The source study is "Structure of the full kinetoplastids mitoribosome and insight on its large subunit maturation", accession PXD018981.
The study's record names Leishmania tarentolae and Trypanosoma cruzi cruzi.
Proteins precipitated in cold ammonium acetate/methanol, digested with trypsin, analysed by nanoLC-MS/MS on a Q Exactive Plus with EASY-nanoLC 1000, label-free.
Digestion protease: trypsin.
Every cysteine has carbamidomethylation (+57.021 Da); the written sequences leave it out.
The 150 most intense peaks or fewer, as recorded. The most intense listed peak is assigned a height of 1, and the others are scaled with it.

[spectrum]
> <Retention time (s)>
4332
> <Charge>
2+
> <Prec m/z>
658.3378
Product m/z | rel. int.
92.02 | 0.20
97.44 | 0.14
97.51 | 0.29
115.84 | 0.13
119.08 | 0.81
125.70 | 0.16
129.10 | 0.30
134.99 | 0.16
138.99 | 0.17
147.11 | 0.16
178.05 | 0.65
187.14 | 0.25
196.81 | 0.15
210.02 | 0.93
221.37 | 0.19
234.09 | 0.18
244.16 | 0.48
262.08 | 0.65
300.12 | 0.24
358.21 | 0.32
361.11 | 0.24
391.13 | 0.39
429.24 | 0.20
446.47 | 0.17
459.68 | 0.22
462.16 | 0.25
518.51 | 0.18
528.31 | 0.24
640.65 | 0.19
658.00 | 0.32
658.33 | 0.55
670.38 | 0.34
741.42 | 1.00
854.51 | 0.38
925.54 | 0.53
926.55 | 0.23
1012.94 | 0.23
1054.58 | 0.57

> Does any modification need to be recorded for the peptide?
None to report.

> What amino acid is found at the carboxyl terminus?
K, lysine.

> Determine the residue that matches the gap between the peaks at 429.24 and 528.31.
Gap: 99.07 | Match: valine (V) | Residue mass: 99.07

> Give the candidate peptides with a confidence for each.
TCEALAAAVANPK
Estimated confidence: 0.99

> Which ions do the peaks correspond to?
m/z 129.10: y1-18
m/z 147.11: y1
m/z 234.09: a2
m/z 244.16: y2
m/z 262.08: b2
m/z 358.21: y3
m/z 361.11: int CEA
m/z 391.13: b3
m/z 429.24: y4
m/z 462.16: b4
m/z 528.31: y5
m/z 658.33: p^2+
m/z 670.38: y7
m/z 741.42: y8
m/z 854.51: y9
m/z 925.54: y10
m/z 1054.58: y11

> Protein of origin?
Uncharacterized protein (C3747_110g63, A0A2V2WDT7, Trypanosoma cruzi), residues 212 to 224 (other genes whose proteins hold it: 2).